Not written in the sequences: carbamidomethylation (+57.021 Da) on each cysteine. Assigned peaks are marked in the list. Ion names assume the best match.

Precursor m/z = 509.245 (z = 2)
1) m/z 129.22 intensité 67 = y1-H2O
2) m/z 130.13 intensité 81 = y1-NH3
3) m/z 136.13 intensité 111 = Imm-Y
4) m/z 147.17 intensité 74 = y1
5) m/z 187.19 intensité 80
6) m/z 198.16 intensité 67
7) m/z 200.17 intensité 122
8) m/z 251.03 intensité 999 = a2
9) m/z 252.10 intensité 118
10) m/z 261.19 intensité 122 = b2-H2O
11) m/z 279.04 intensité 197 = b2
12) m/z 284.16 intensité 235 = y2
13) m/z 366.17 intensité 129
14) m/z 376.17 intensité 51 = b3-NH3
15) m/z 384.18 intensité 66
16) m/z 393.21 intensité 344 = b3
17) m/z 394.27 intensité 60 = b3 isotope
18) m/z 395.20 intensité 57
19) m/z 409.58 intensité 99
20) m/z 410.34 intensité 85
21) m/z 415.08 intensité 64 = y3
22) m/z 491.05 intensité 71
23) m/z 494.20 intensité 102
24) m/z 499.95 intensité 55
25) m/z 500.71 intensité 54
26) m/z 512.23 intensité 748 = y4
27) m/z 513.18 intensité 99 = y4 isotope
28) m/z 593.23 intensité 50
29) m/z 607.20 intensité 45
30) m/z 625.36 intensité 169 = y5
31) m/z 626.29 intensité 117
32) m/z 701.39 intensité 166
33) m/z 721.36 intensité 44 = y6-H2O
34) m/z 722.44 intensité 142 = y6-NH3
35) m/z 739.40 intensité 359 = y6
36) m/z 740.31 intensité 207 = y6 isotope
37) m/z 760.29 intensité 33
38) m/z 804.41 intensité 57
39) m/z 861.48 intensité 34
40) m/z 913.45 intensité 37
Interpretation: DYNLPMHK
Conf.: 99%
Formula: C45H68N12O13S
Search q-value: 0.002
From protein: Ribosomal protein L4 (rpl4, Q7ZW95)
Observed mass: 1016.475 Da
Termini: one end was not made by the enzyme

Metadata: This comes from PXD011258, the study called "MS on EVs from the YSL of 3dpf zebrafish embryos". Organism: Danio rerio. The study characterises extracellular vesicles (exosomes) in zebrafish using CD63-pHluorin as a marker. EVs from cultured zebrafish fibroblasts were profiled first. Then EVs from dissociated 3 dpf embryos expressing CD63-pHluorin in the yolk syncytial layer were enriched by GFP-trap and compared with a background pull-down from non-expressing control embryos. Conditions of this sample: material: extracellular vesicles. Peptides were produced with trypsin as the protease. Fragmentation by HCD; spectra measured on LTQ Orbitrap. Low-resolution MS/MS; allow 0.5 m/z on fragment masses.